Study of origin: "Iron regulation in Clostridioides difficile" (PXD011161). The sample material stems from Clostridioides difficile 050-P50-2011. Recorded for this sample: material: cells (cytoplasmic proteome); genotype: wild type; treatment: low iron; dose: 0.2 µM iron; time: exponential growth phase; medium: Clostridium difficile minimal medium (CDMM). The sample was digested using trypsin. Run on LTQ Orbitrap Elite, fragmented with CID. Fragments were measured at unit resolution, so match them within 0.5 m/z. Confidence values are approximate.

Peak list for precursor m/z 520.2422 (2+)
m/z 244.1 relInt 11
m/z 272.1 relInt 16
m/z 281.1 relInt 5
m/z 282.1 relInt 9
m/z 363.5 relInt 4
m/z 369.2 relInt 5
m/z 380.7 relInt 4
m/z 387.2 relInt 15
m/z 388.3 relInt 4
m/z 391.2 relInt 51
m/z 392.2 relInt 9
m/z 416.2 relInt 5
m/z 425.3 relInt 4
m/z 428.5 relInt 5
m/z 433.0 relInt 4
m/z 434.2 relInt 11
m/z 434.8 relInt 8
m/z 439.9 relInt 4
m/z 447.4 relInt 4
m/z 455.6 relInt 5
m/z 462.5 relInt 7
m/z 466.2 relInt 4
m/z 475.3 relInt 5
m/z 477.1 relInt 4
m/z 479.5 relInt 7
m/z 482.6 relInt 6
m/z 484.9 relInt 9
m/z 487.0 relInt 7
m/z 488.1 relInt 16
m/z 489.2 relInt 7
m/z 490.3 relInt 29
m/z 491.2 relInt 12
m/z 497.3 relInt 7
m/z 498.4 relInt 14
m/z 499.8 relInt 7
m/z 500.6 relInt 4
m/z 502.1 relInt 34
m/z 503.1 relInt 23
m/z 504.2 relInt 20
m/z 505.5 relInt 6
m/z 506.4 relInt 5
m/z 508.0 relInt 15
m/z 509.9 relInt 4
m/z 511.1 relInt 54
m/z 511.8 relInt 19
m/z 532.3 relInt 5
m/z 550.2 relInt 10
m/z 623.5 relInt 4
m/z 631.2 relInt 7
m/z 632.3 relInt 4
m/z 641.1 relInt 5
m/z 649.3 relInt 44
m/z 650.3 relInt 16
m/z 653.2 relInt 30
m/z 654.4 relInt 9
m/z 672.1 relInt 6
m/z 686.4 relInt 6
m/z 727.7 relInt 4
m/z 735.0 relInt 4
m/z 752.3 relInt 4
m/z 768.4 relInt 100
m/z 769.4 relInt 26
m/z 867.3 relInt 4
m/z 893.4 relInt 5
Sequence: DGVDYVPM(ox)K
Chance of being right: 99%
Chemical formula: C45H70N10O16S | Calculated mass: 1038.4692 Da | Explained intensity: 60% | Bonds covered: 6 of 8 | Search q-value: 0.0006 | Precursor neutral mass: 1038.470 Da | Stretches of unproven order: D1-G2, P7-M8
Explained peaks:
244.1 a3
272.1 b3
369.2 b4-H2O
387.2 b4
388.3 b4 iso1
391.2 y3
392.2 y3 iso1
434.2 y7++
490.3 y4
491.2 y4 iso1
511.1 precursor-H2O++
532.3 b5-H2O
550.2 b5
631.2 b6-H2O
632.3 b6-H2O iso1
649.3 b6
650.3 b6 iso1
653.2 y5
654.4 y5 iso1
768.4 y6
769.4 y6 iso1
867.3 y7
893.4 b8